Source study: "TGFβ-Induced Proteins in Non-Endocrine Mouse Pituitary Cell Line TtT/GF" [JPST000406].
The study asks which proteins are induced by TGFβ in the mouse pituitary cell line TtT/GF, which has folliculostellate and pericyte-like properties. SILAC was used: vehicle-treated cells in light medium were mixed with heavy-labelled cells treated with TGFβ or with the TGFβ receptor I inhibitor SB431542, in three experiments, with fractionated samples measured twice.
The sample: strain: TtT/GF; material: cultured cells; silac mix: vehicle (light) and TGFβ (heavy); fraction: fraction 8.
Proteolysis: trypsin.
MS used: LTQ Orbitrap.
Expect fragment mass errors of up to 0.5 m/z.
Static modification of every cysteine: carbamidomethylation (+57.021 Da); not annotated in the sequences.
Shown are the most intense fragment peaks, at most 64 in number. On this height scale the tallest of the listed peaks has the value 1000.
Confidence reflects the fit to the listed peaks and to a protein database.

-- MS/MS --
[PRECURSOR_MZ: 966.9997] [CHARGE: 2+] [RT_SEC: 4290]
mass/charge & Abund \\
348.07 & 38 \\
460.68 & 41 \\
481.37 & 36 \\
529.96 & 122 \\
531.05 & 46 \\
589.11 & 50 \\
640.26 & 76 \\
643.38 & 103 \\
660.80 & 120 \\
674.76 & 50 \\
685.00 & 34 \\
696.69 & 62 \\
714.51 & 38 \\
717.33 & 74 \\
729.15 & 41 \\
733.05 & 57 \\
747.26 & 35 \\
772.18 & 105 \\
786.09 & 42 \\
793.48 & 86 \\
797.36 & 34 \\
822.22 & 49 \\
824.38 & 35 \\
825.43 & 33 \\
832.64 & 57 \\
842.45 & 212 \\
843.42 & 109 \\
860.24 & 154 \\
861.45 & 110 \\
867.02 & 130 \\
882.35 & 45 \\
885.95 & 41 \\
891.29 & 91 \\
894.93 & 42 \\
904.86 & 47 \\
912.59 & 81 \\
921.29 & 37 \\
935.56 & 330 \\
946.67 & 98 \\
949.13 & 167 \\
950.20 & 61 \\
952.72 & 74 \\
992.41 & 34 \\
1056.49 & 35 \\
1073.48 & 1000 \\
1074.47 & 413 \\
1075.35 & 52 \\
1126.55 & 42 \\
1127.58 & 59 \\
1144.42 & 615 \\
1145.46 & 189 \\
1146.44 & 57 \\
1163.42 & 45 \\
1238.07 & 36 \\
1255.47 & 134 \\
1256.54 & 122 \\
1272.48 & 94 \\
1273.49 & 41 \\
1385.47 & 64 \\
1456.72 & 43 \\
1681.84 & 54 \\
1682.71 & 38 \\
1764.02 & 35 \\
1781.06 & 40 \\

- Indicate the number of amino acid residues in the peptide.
  Length: 17 residues.

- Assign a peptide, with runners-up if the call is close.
  #1 TVFEALQAPACHENLVK[+6.0201]: 99%

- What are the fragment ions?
  348.07: b(3)+ | 529.96: b(5)-H2O+ | 531.05: b(5)-H2O+ iso1 | 643.38: b(6)-H2O+ | 772.18: b(7)-NH3+ | 793.48: y(14)++ | 842.45: b(8)-H2O+ | 843.42: b(8)-H2O+ iso1 | 860.24: b(8)+ | 867.02: y(15)++ | 891.29: b(16)++ | 1056.49: y(9)-NH3+ | 1073.48: y(9)+ | 1074.47: y(9)+ iso1 | 1126.55: y(10)-H2O+ | 1144.42: y(10)+ | 1145.46: y(10)+ iso1 | 1255.47: y(11)-NH3+ | 1256.54: y(11)-NH3+ iso1 | 1272.48: y(11)+ | 1273.49: y(11)+ iso1 | 1385.47: y(12)+ | 1456.72: y(13)+ | 1681.84: b(15)+ | 1682.71: b(15)+ iso1

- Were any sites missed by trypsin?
  No.

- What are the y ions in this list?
  y9, y10, y11, y12, y13, y14 and y15.

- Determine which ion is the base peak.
  For m/z 1073.48, the assignment is y(9)+: the last 9 residues (PACHENLVK), charge 1+.